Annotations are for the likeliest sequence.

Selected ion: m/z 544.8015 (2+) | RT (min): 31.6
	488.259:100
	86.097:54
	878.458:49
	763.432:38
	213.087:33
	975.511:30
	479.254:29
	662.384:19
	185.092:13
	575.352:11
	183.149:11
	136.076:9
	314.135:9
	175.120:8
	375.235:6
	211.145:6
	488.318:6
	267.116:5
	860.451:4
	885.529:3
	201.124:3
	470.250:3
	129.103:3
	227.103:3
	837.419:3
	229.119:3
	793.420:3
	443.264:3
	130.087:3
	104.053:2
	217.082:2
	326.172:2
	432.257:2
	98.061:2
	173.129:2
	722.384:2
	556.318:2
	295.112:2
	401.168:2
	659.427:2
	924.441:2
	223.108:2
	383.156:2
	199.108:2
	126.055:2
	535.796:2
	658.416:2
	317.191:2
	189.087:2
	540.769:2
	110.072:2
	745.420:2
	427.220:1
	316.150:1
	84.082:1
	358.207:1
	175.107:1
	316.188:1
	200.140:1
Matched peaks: 488.259: y9++; 86.097: L/I immonium; 878.458: y8; 763.432: y7; 213.087: int. PD; 975.511: y9; 479.254: y9-H2O++; 662.384: y6; 185.092: int. PD-CO; 575.352: y5; 183.149: a2; 314.135: int. PDT; 175.120: y1; 375.235: y3; 211.145: b2; 488.318: y4; 860.451: y8-H2O; 201.124: int. SL; 217.082: int. DT; 326.172: b3; 173.129: int. SL-CO; 401.168: int. PDTS; 535.796: p-H2O++; 189.087: int. TS; 745.420: y7-H2O; 427.220: b4; 358.207: y3-NH3
Shortlist:
1. IPDTSSLSIR	high, 99%
Modified residues: none | Theoretical neutral mass: 1087.5873 Da | Cleavages seen: 8 of 9 | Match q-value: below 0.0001 | Protein match: Outer membrane lipid asymmetry maintenance protein MlaD (mlaD, A0A6L9JHX6) | Location: 93-102 | Organism: Photorhabdus laumondii | Order taken from the database: S8-I9

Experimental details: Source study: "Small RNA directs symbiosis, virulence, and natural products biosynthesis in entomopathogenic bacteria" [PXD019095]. Taxonomy: Photorhabdus laumondii. Proteolytic enzyme: trypsin. Spectrometer: Q Exactive.